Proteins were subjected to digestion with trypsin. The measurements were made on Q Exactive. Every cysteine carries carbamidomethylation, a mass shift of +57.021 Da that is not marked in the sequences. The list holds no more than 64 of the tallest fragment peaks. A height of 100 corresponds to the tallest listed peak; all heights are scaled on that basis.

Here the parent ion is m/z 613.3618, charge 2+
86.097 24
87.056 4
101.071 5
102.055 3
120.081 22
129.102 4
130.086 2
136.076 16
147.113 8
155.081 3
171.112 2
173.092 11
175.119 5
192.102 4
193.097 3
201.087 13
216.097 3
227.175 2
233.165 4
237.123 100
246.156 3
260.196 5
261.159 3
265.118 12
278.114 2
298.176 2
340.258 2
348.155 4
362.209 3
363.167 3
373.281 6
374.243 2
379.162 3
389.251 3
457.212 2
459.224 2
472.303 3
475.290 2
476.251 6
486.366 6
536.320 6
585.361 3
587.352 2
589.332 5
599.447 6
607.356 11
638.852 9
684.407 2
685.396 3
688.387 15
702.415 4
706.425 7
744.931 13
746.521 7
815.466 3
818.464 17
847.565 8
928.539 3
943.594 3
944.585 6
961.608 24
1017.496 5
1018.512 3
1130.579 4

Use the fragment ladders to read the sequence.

The neutral mass of the precursor (m/z 613.3618, 2+) is 1224.709 Da.

For the y series, read from the C-terminus and start from water plus a proton (19.018):
y1 147.113: +128.095 = K
y2 260.196: +113.083 = L/I
y3 373.281: +113.085 = L/I
y4 486.366: +113.085 = L/I
y5 599.447: +113.081 = L/I
y6 746.521: +147.074 = F
y7 847.565: +101.044 = T
y8 961.608: +114.043 = N
Step from the final y ion to the whole peptide (MH+): 264.11 = tentatively T + Y, order unknown

In the b series, reading runs from the N-terminus and begins at a proton (1.007):
b2 265.118: +264.111 = tentatively T + Y, order unknown
b3 379.162: +114.044 = N

From these steps alone: {264.111}NTFLLLLK. Leu and Ile weigh the same, so both are written L.

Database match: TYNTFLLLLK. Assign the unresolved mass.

TY accounts for the 264.111 gap (calc. 264.111).
Calculated mass 1224.712 Da; observed 1224.709 Da.

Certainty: very high, 99%
Peak assignments:
147.113,y1
260.196,y2
373.281,y3
486.366,y4
599.447,y5
746.521,y6
847.565,y7
961.608,y8
265.118,b2
379.162,b3
129.102,y1-H2O
130.086,y1-NH3
943.594,y8-H2O
944.585,y8-NH3
472.303,y8-H2O 2+
237.123,a2
216.097,internal NT
227.175,internal LL
233.165,internal FL-CO
261.159,internal FL
278.114,internal YN
340.258,internal LLL
362.209,internal TFL
363.167,internal NTF
374.243,internal FLL
475.290,internal TFLL
476.251,internal NTFL
86.097,imm L/I
87.056,imm N
120.081,imm F
136.076,imm Y